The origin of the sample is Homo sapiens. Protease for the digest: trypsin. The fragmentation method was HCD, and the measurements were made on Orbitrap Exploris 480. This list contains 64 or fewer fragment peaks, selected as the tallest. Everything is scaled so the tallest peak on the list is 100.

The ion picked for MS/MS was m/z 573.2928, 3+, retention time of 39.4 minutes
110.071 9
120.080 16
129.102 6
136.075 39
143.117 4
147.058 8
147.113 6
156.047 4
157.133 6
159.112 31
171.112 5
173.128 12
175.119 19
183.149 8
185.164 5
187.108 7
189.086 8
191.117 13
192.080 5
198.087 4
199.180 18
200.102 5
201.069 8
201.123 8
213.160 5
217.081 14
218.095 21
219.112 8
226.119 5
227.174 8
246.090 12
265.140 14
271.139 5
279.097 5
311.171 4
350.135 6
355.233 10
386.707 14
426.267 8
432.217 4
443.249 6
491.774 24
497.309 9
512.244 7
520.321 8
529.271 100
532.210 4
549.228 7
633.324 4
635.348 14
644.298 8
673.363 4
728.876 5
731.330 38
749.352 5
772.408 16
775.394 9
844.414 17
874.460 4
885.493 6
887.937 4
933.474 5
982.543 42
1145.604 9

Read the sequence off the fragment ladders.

Neutral precursor mass: 1716.857 Da, from m/z 573.2928 at charge 3+.

y fragments, read from the C-terminus, starting with one water and one proton (19.018):
y1 175.119: +156.101 = R
y3 432.217: +257.098 = tentatively A + W, or E + Q, order unknown
y4 529.271: +97.054 = P
y5 644.298: +115.027 = D
y6 731.330: +87.032 = S
y7 844.414: +113.084 = L/I
Between the last y ion and the whole peptide (MH+): 873.45 = residues not identified by this step

b series, read from the N-terminus, beginning at a proton (1.007):
b2 227.174: +226.167 = a gap consistent with L/I + L/I
b3 355.233: +128.059 = Q
b4 426.267: +71.034 = A
b5 497.309: +71.042 = A
b7 775.394: +278.085 = tentatively D + Y, or M + M(+15.99), order unknown
b8 874.460: +99.066 = V

Putting the steps together: [226.167]QAA[278.085]VLSDP[257.098]R. This is not a full sequence. L = Leu or Ile.

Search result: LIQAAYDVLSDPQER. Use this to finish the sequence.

226.167 = LI (calculated 226.168)
278.085 = YD (calculated 278.090)
257.098 = QE (calculated 257.101)
The whole peptide comes to 1716.868 Da, against 1716.857 measured.

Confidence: confident
Peak annotations: 136.075 -> Y immonium | 173.128 -> int(LS-CO) | 175.119 -> y1 | 185.164 -> int(VL-CO) | 199.180 -> a2 | 200.102 -> int(QA) | 201.123 -> int(LS) | 213.160 -> int(VL) | 226.119 -> int(PQ) | 227.174 -> b2 | 265.140 -> y4++ | 271.139 -> int(QAA) | 279.097 -> int(YD) | 350.135 -> int(AYD) | 355.233 -> b3 | 426.267 -> b4 | 432.217 -> y3 | 497.309 -> b5 | 512.244 -> y4-NH3 | 529.271 -> y4 | 644.298 -> y5 | 731.330 -> y6 | 775.394 -> b7 | 844.414 -> y7 | 874.460 -> b8